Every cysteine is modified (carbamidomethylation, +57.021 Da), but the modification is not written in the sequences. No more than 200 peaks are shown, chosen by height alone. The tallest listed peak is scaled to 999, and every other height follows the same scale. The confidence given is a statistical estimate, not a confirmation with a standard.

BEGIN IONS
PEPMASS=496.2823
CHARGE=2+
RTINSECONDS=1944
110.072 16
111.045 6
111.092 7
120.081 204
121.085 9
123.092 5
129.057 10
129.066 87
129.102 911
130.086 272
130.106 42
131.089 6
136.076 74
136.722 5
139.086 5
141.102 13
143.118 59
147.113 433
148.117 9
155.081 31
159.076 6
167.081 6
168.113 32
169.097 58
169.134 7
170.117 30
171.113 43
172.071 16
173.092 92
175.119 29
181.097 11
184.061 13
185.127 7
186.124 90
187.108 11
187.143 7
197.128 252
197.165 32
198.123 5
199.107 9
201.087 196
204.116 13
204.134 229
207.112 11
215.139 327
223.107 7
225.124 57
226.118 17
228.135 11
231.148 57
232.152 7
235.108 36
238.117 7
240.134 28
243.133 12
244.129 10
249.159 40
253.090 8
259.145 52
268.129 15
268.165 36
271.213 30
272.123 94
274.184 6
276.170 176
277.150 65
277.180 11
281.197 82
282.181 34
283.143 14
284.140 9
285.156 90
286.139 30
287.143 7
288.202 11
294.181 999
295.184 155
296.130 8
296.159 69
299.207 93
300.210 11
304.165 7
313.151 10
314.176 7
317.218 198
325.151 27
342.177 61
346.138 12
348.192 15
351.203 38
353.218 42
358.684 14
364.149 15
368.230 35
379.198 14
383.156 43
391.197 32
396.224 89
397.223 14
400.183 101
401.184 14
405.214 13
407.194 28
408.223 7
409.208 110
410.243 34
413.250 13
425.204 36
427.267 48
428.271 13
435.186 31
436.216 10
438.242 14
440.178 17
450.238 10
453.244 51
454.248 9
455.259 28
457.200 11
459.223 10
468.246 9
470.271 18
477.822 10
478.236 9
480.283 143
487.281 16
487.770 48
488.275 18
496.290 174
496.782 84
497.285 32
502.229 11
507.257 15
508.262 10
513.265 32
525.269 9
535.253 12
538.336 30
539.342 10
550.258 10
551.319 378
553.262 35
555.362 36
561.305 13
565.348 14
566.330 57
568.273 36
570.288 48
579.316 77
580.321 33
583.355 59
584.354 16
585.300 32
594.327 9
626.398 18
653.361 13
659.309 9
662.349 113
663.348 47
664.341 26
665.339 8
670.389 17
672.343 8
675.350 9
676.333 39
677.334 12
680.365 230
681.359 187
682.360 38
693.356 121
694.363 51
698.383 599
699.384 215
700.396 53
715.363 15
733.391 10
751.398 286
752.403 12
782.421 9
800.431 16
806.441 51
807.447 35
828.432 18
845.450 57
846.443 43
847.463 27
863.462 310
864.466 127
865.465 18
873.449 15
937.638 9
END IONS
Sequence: KGINGIDFK (firm)
PTMs: none
Elemental formula: C45H74N12O13
Calculated mass: 990.5498 Da
Precursor mass error: +0.2 ppm
Matched intensity: 57%
Protein match: Ceramide transfer protein (CERT1, Q9Y5P4)
Organism: Homo sapiens
Order not shown by the fragments: none
Matched peaks: 120.081 (imm(F)), 121.085 (imm(F) isotope), 129.102 (y1-H2O), 130.086 (y1-NH3), 130.106 (y1-H2O isotope), 131.089 (y1-NH3 isotope), 143.118 (internal GI-CO), 147.113 (y1), 148.117 (y1 isotope), 168.113 (b2-H2O), 169.097 (b2-NH3), 171.113 (internal GI), 172.071 (internal NG), 186.124 (b2), 198.123 (b4-H2O++), 228.135 (internal IN), 271.213 (a3), 276.170 (y2-H2O), 281.197 (b3-H2O), 282.181 (b3-NH3), 285.156 (internal GIN), 286.139 (internal GID), 287.143 (internal GID isotope), 294.181 (y2), 295.184 (y2 isotope), 299.207 (b3), 300.210 (b3 isotope), 342.177 (internal GING), 391.197 (y3-H2O), 396.224 (b4-NH3), 400.183 (internal NGID), 401.184 (internal NGID isotope), 409.208 (y3), 413.250 (b4), 453.244 (b5-NH3), 454.248 (b5-NH3 isotope), 470.271 (b5), 487.281 (precursor-H2O++), 487.770 (precursor-NH3++), 488.275 (precursor-NH3++ isotope), 555.362 (a6), 561.305 (y5-H2O), 565.348 (b6-H2O), 566.330 (b6-NH3), 579.316 (y5), 580.321 (y5 isotope), 583.355 (b6), 584.354 (b6 isotope), 670.389 (a7), 675.350 (y6-H2O), 676.333 (y6-NH3), 677.334 (y6-NH3 isotope), 681.359 (b7-NH3), 682.360 (b7-NH3 isotope), 693.356 (y6), 694.363 (y6 isotope), 698.383 (b7), 699.384 (b7 isotope), 806.441 (y7), 807.447 (y7 isotope), 828.432 (b8-NH3), 845.450 (b8), 863.462 (y8), 864.466 (y8 isotope), 865.465 (y8 2nd isotope)

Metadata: The biological source of the sample is Homo sapiens. The fragments were produced by HCD.